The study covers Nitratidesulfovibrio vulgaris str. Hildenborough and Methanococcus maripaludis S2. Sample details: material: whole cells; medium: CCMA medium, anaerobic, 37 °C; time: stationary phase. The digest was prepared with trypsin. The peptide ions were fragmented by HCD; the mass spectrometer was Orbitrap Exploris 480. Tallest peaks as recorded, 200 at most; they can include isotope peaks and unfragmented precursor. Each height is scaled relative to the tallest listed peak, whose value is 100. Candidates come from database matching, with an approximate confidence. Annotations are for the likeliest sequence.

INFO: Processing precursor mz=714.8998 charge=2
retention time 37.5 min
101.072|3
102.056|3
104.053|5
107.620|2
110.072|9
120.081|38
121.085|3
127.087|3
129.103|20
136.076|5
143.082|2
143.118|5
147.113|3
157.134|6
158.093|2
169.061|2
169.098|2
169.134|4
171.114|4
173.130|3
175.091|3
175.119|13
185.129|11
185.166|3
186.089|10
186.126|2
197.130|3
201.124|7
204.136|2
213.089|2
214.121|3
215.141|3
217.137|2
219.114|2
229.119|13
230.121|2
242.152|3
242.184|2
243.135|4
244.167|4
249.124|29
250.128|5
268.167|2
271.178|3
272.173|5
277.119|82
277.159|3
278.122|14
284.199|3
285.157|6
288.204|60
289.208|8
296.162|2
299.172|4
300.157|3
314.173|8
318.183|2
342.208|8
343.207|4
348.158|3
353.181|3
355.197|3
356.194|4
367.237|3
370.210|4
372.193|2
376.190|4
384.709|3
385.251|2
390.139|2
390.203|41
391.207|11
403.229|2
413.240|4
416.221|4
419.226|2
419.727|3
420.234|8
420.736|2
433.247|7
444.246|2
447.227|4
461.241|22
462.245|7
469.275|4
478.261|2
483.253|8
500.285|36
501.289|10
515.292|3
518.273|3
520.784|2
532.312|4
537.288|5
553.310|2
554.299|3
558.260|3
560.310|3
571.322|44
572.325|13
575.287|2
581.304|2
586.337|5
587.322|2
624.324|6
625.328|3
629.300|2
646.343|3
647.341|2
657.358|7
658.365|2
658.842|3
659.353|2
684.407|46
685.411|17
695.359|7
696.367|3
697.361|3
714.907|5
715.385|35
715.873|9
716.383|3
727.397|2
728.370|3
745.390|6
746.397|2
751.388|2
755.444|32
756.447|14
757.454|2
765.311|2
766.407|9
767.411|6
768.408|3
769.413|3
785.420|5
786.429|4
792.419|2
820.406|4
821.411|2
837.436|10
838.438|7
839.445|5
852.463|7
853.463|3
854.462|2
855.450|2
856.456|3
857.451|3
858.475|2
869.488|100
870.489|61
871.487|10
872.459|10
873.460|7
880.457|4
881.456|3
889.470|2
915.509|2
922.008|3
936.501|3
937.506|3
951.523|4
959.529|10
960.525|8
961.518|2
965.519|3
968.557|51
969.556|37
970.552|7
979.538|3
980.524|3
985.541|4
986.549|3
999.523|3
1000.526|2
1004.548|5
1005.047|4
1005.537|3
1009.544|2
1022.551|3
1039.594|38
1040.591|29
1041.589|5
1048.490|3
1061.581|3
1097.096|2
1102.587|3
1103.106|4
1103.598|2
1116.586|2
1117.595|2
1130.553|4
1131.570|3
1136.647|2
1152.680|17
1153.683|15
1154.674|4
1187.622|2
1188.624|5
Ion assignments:
175.119: y1
288.204: y2
403.229: y3
500.285: y4
571.322: y5
684.407: y6
755.444: y7
869.488: y8
968.557: y9
1039.594: y10
1152.680: y11
277.119: b2
390.203: b3
461.241: b4
560.310: b5
745.390: b7
858.475: b8
158.093: y1-NH3
271.178: y2-NH3
483.253: y4-NH3
553.310: y5-H2O
554.299: y5-NH3
852.463: y8-NH3
951.523: y9-NH3
372.193: b3-H2O
728.370: b7-NH3
1009.544: b10-NH3
249.124: a2
433.247: a4
532.312: a5
143.118: int. AV-CO
157.134: int. LA-CO
169.098: int. AP
171.114: int. AV
185.129: int. LA
186.089: int. NA
186.126: int. VN-CO
201.124: int. DL-CO
213.089: int. PD
214.121: int. VN
215.141: int. EL-CO
229.119: int. DL
243.135: int. EL
284.199: int. LAV
285.157: int. AVN
296.162: int. ELA-H2O
299.172: int. NAL
314.173: int. ELA
356.194: int. AVNA
413.240: int. ELAV
102.056: immonium E
120.081: immonium F
121.085: immonium F+i
230.121: int. DL+i
250.128: a2+i
278.122: b2+i
289.208: y2+i
391.207: b3+i
462.245: b4+i
501.289: y4+i
572.325: y5+i
685.411: y6+i
746.397: b7+i
756.447: y7+i
757.454: y7+2i
853.463: y8-NH3+i
854.462: y8-NH3+2i
870.489: y8+i
871.487: y8+2i
969.556: y9+i
970.552: y9+2i
1040.591: y10+i
1041.589: y10+2i
1153.683: y11+i
Call: FELAVNALAPDLR 99%
PTMs: none; Molecular formula: C65H105N17O19; Calculated monoisotopic mass: 1427.7773 Da; Protein's organism: Nitratidesulfovibrio vulgaris
Looks chimeric with: QQILSQSAVAMLSQANSLPR [z=3] - y2 272.173, b3 370.210, y5 586.337, b7 785.420, b8 856.456, y8 872.459, y9 985.541, y10 1116.586, y11 1187.622